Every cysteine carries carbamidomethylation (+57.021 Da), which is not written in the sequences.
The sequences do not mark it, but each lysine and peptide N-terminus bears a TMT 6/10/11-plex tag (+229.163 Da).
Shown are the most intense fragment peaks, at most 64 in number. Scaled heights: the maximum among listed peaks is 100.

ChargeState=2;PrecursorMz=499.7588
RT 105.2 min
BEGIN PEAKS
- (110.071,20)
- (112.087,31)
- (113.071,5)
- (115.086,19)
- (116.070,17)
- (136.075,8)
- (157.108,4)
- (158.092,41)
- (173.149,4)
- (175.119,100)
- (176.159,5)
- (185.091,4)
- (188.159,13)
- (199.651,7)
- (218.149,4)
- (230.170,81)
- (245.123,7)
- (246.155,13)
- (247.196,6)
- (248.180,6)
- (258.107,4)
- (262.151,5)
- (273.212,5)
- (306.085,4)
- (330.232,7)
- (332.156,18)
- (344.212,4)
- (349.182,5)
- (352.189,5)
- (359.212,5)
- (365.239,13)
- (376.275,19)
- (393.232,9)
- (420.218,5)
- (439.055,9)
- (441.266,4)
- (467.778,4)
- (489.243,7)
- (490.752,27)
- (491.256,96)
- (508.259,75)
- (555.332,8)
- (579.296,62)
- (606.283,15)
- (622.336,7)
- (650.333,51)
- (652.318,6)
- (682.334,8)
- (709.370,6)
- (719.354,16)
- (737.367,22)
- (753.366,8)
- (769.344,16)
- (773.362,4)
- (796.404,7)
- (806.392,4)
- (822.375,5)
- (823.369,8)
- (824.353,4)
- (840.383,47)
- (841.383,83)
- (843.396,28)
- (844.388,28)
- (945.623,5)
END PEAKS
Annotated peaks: imm. R-NH3 = 112.087 | imm. Y = 136.075 | y_1-H2O = 157.108 | y_1-NH3 = 158.092 | y_1 = 175.119 | cleaved tag = 230.170 | y_2-NH3 = 245.123 | internal DAA = 258.107 | y_2 = 262.151 | y_3-NH3 = 332.156 | y_3 = 349.182 | a_1 = 365.239 | b_1 = 393.232 | y_4 = 420.218 | p-H2O^2 = 490.752 | y_5 = 491.256 | b_2 = 508.259 | b_3 = 579.296 | y_6 = 606.283 | a_4 = 622.336 | b_4 = 650.333 | a_5 = 709.370 | b_5-H2O = 719.354 | b_5 = 737.367 | b_6-H2O = 806.392
Call: YDAASSR, probability 99%
Elemental formula: C39[13C]4H68N11[15N]O15
Monoisotopic mass: 997.5032 Da
Precursor mass error: -0.1 ppm
Bonds covered: 6 of 6
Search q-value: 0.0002
From protein: EGF-like domain-containing protein (CHLRE_16g690095v5, A0A2K3CW78)
Taxon: Chlamydomonas reinhardtii
Precursor neutral mass: 997.503 Da
Residues the ladder does not order: none

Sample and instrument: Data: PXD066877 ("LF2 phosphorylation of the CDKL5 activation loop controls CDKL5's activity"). The sample derives from Chlamydomonas reinhardtii. Sample conditions: method: TMT 6-plex, Q Exactive Plus. The protein sample was treated with trypsin for digestion. Note that fragmentation was by HCD.